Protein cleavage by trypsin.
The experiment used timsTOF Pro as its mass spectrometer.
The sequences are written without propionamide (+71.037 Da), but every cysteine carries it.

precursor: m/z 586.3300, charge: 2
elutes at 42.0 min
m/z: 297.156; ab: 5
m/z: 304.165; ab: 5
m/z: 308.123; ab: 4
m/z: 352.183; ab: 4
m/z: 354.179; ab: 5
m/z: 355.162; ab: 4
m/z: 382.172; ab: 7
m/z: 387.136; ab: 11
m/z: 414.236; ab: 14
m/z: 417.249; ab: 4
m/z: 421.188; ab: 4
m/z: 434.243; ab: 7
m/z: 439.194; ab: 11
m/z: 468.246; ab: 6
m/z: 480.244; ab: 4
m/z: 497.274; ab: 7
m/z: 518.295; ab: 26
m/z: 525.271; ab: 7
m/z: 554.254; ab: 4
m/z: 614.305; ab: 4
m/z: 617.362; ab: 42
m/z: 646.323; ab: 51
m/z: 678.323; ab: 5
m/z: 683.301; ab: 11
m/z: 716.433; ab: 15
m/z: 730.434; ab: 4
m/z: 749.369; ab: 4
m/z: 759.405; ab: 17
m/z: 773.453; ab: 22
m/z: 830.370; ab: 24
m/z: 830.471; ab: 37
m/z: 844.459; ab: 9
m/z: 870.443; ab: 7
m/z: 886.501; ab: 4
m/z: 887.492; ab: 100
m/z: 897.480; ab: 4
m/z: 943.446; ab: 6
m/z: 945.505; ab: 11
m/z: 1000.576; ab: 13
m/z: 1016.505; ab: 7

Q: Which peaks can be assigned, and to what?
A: 887.492 [y9], 617.362 [y5], 830.471 [y8], 518.295 [y4], 773.453 [y7], 716.433 [y6], 1000.576 [y10], 439.194 [b6-NH3], 382.172 [b5-NH3], 304.165 [y2], 417.249 [y3]

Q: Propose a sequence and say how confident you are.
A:
1) GNLGGGVVTIER - 99%